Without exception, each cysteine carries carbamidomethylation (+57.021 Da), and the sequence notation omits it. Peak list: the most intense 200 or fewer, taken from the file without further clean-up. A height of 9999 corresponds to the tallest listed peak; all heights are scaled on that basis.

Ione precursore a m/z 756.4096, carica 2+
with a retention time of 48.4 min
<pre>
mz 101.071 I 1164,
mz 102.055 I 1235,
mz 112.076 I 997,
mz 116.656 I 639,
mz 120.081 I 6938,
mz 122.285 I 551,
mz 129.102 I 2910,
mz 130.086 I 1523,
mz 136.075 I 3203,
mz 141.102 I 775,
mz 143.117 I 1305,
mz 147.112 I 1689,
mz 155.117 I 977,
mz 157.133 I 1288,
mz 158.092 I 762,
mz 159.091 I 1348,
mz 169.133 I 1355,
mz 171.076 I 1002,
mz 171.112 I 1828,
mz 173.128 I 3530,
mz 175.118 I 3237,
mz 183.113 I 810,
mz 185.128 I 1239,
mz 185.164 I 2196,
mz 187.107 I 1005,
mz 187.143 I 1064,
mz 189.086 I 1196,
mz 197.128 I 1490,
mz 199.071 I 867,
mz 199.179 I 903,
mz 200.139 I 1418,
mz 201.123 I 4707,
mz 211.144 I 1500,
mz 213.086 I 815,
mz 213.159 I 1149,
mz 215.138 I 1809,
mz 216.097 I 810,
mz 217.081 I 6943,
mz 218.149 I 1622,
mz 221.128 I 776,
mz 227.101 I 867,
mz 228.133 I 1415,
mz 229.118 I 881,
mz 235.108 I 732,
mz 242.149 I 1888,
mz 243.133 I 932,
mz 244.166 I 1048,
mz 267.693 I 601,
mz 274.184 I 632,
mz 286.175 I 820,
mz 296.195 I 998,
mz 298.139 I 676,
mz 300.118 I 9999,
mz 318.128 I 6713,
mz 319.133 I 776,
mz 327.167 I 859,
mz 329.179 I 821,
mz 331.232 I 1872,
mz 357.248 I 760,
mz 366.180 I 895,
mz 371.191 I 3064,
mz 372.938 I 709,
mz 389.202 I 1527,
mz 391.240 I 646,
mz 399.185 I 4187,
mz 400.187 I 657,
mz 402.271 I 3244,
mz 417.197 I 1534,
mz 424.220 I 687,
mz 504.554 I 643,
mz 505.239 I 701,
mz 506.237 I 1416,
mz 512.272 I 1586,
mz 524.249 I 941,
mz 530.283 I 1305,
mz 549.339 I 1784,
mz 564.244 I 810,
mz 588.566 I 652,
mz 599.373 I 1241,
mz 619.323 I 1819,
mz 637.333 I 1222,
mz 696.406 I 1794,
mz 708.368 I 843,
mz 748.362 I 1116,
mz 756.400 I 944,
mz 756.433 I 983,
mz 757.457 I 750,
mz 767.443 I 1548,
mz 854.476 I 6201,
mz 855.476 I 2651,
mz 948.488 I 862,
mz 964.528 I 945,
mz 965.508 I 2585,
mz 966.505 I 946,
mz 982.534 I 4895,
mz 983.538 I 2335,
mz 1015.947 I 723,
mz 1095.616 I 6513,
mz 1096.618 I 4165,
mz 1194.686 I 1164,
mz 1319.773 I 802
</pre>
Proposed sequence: TN[+0.9840]TVLQSAFFALAK (0.98)
PTMs: deamidation on N2
Precursor mass error: +1.0 ppm
Bonds covered: 12 of 13
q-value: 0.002
Stretches of unproven order: T1-N2
Assignments: 101.071 = Imm-Q, 120.081 = Imm-F, 129.102 = y1-H2O, 130.086 = y1-NH3, 147.112 = y1, 157.133 = int. AL-CO, 185.128 = int. AL, 185.164 = int. VL-CO, 189.086 = a2, 199.071 = b2-H2O, 200.139 = y2-H2O, 201.123 = y2-NH3, 213.159 = int. VL, 216.097 = int. QS, 217.081 = b2, 218.149 = y2, 242.149 = int. LQ, 300.118 = b3-H2O, 318.128 = b3, 319.133 = b3 isotope, 329.179 = int. LQS, 331.232 = y3, 366.180 = int. AFF, 389.202 = a4, 399.185 = b4-H2O, 400.187 = b4-H2O isotope, 402.271 = y4, 417.197 = b4, 512.272 = b5-H2O, 530.283 = b5, 549.339 = y5, 696.406 = y6, 767.443 = y7, 854.476 = y8, 855.476 = y8 isotope, 964.528 = y9-H2O, 965.508 = y9-NH3, 966.505 = y9-NH3 isotope, 982.534 = y9, 983.538 = y9 isotope, 1095.616 = y10, 1096.618 = y10 isotope, 1194.686 = y11

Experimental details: Experimental condition: organism: Homo sapiens; material: ancient dental calculus; protein fraction: insoluble (GuHCl). The digesting enzyme was trypsin.